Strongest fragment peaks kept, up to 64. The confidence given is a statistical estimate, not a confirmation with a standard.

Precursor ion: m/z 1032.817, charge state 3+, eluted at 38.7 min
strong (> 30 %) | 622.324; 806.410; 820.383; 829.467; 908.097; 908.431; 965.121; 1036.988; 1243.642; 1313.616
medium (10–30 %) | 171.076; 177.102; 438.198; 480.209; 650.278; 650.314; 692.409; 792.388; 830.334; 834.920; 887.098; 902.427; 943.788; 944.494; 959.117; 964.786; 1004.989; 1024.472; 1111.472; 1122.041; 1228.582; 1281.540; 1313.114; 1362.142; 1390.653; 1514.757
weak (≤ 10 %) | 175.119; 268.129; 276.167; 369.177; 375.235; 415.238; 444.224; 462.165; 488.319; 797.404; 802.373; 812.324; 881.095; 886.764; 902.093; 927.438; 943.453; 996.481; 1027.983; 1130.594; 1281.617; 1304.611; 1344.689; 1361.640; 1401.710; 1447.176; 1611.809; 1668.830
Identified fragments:
| m/z | ion |
|---|---|
| 175.119 | y1 |
| 276.167 | y2 |
| 375.235 | y3 |
| 488.319 | y4 |
| 692.409 | y6 |
| 829.467 | y7 |
| 415.238 | y7^2 |
| 944.494 | y8 |
| 1130.594 | y10 |
| 1243.642 | y11 |
| 622.324 | y11^2 |
| 1344.689 | y12 |
| 1401.710 | y13 |
| 1514.757 | y14 |
| 1611.809 | y15 |
| 806.410 | y15^2 |
| 1668.830 | y16 |
| 834.920 | y16^2 |
| 908.431 | y17^2 |
| 1036.988 | y20^2 |
| 1122.041 | y22^2 |
| 1313.114 | y26^2 |
| 1361.640 | y27^2 |
| 964.786 | y29^3 |
| 1024.472 | b11 |
| 797.404 | y15-18^2 |
| 1004.989 | y20-64^2 |
| 1027.983 | y20-18^2 |
| 1304.611 | y26-17^2 |
| 177.102 | a2 |
| 996.481 | a11 |
| 171.076 | int. P[Oxidation]G |
| 268.129 | int. P[Oxidation]GP |
| 369.177 | int. PP[Oxidation]GT |
| 438.198 | int. P[Oxidation]GPP[Oxidation]G |
| 462.165 | int. P[Oxidation]GSM[Oxidation]G |
| 480.209 | int. PP[Oxidation]GPD |
| 1313.616 | y26^2 iso1 |
| 1362.142 | y27^2 iso1 |
Call: GFP[Oxidation]GPP[Oxidation]GPDGLP[Oxidation]GSM[Oxidation]GPP[Oxidation]GTP[Oxidation]SVDHGFLVTR
ID confidence: 0.65
Measured neutral mass: 3095.429 Da

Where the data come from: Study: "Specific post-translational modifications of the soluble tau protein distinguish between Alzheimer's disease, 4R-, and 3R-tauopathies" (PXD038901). The sample derives from Homo sapiens. Enzyme used for proteolysis: trypsin. Data were collected with HCD fragmentation on Orbitrap Fusion Lumos.